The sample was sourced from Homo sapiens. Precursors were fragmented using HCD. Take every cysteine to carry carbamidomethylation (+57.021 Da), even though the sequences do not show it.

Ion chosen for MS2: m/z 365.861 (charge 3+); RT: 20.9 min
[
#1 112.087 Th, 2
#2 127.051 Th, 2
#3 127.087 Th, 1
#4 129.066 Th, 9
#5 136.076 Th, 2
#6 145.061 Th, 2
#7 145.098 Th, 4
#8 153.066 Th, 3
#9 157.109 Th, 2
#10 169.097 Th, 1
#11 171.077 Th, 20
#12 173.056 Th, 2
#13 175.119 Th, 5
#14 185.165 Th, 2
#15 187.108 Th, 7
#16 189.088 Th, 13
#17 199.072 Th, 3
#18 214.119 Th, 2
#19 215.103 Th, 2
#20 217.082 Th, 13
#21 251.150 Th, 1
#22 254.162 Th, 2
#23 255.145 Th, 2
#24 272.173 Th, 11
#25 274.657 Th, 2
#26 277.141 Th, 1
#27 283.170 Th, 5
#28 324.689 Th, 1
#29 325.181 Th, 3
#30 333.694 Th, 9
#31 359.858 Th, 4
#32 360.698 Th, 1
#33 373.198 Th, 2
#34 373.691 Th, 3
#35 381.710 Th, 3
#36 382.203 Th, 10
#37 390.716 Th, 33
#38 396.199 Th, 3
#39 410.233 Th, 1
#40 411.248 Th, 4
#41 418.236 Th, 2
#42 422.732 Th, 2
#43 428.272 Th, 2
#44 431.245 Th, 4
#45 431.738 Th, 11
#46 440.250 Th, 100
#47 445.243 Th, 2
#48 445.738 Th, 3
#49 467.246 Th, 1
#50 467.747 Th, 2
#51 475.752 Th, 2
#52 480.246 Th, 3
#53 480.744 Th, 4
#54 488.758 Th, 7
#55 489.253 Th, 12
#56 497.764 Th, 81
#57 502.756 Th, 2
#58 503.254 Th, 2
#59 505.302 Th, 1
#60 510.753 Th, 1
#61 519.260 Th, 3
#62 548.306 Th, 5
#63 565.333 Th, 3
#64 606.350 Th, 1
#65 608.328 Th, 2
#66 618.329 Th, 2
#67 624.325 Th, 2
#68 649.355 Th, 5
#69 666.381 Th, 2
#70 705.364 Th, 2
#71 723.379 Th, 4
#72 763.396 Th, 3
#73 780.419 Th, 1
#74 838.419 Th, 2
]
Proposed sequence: TDVNTHRPR
P(correct): 99%
Formula: C44H74N18O15 | Theoretical neutral mass: 1094.5581 Da | Backbone bonds with an ion: 8 of 8 | Measured neutral mass: 1094.561 Da
Interpreted peaks: 112.087 (R-NH3 immonium); 157.109 (y1-H2O); 175.119 (y1); 187.108 (int DV-CO); 189.088 (a2); 199.072 (b2-H2O); 214.119 (int VN); 215.103 (int DV); 217.082 (b2); 254.162 (y2-H2O); 255.145 (y2-NH3); 272.173 (y2); 274.657 (y4-NH3(2+)); 283.170 (y4(2+)); 324.689 (y5-H2O(2+)); 325.181 (y5-NH3(2+)); 333.694 (y5(2+)); 359.858 (prec-H2O(3+)); 381.710 (y6-H2O(2+)); 382.203 (y6-NH3(2+)); 390.716 (y6(2+)); 411.248 (y3-NH3); 428.272 (y3); 431.245 (y7-H2O(2+)); 431.738 (y7-NH3(2+)); 440.250 (y7(2+)); 488.758 (y8-H2O(2+)); 489.253 (y8-NH3(2+)); 497.764 (y8(2+)); 548.306 (y4-NH3); 565.333 (y4); 649.355 (y5-NH3); 666.381 (y5); 763.396 (y6-NH3); 780.419 (y6)